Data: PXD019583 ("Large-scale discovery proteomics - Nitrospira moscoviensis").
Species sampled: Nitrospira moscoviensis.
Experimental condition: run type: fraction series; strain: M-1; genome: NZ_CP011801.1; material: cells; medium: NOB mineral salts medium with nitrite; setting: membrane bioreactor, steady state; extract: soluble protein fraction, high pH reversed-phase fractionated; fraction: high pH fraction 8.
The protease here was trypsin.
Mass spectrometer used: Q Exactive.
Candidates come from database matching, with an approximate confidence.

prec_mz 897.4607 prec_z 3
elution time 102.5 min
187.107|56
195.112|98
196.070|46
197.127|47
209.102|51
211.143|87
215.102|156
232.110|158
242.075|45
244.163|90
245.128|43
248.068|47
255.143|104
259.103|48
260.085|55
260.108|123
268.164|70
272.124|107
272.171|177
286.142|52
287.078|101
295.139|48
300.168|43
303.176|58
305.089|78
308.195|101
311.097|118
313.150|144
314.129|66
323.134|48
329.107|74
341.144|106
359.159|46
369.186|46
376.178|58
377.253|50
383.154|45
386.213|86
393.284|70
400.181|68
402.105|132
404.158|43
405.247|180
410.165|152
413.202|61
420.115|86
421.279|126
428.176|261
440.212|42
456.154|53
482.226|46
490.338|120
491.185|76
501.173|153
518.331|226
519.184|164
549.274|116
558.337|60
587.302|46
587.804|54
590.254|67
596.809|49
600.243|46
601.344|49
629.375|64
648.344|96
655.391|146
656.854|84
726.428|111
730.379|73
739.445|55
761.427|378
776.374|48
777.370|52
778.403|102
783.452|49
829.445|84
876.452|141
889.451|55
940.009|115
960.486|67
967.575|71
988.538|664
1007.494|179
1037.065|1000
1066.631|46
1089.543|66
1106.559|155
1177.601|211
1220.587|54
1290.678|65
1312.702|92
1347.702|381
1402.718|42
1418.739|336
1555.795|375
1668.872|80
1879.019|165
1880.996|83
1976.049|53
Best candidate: VDGSC[Carbamidomethyl]VPPPLLHAGLAVMDIVYNPR (very high)
Modifications: carbamidomethylation on C5
Formula: C120H192N32O34S2
Calculated mass: 2689.3720 Da
Mass error: -4.4 ppm
Intensity explained: 66%
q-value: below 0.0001
From protein: Shikimate dehydrogenase (NADP(+)) (aroE, A0A0K2G7A2)
Organism: Nitrospira moscoviensis
Observed mass: 2689.360 Da
Order taken from the database: V1-D2, S4-C5, P9-L10, P24-R25
Assigned peaks: a2 at 187.107; int(PP) at 195.112; int(VP) at 197.127; int(HA) at 209.102; int(PL) at 211.143; b2 at 215.102; int(DGS-H2O) at 242.075; int(SC[Carbamidomethyl]) at 248.068; y2-NH3 at 255.143; int(DGS) at 260.085; b3 at 272.124; y2 at 272.171; int(GSC[Carbamidomethyl]-H2O) at 287.078; int(GSC[Carbamidomethyl]) at 305.089; int(PPL) at 308.195; b4-H2O at 341.144; y3-NH3 at 369.186; y3 at 386.213; int(GSC[Carbamidomethyl]V) at 404.158; int(PPPL) at 405.247; int(DGSC[Carbamidomethyl]) at 420.115; int(PPLL) at 421.279; b5-H2O at 501.173; int(PPPLL) at 518.331; b5 at 519.184; y4 at 549.274; int(PPLLH) at 558.337; b6-H2O at 600.243; int(PPLLHA) at 629.375; y5 at 648.344; int(PPPLLH) at 655.391; y6 at 761.427; y14^2 at 778.403; y7 at 876.452; y17^2 at 940.009; y18^2 at 988.538; y8 at 1007.494; y19^2 at 1037.065; y9-NH3 at 1089.543; y9 at 1106.559; y10 at 1177.601; y11 at 1290.678; y12 at 1347.702; y13 at 1418.739; y14 at 1555.795; y15 at 1668.872; y17 at 1879.019